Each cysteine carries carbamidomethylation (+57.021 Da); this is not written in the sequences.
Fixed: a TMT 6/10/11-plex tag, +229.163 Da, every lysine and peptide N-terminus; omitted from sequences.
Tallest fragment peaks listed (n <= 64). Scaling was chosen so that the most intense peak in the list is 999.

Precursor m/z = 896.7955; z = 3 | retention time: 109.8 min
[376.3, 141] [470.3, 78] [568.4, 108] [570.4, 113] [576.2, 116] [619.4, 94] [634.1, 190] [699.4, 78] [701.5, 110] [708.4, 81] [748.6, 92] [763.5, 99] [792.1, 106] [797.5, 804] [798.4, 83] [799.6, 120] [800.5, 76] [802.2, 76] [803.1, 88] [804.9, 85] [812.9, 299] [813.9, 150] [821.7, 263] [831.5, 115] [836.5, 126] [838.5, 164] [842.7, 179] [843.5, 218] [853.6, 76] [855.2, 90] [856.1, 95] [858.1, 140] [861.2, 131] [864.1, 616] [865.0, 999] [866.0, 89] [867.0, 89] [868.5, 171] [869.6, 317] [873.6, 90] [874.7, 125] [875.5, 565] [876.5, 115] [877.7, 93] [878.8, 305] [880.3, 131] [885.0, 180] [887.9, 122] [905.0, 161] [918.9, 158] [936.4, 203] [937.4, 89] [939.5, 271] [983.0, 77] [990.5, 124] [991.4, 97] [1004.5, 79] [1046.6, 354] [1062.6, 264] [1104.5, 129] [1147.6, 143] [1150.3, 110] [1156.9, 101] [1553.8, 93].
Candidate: EQTLHTPVMMQTPQLTSTIM[Oxidation]R
Confidence: toss-up
Other contenders: EQTLHTPVMM[Oxidation]QTPQLTSTIMR [long shot]; EQTLHTPVM[Oxidation]MQTPQLTSTIMR [long shot]
The peaks do not settle the modification site.
Species: Homo sapiens | Measured neutral mass: 2687.365 Da
Interpreted peaks under the best match: 568.4: b8(2+) | 634.1: b9(2+) | 699.4: b10(2+) | 701.5: b4 | 763.5: b11(2+) | 804.9: b12-H2O(2+) | 838.5: b5 | 853.6: b13-H2O(2+) | 875.5: y15(2+) | 939.5: b6 | 983.0: b15(2+) | 1062.6: y9 | 1553.8: y13

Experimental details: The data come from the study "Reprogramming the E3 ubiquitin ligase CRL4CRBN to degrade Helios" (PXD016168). The biological material was derived from Homo sapiens. Sample conditions: run type: fraction series; strain: Jurkat; material: cells; health: T-cell acute lymphoblastic leukemia cell line; time: 4 hours; tmt channels: vehicle (DMSO) x3, ALV1 1 µM, ALV2 1 µM; fraction: 23. Proteins were cut into peptides with trypsin. Recorded with CID fragmentation (instrument: Orbitrap Fusion Lumos). The fragment scans are low resolution (about ±0.5 m/z).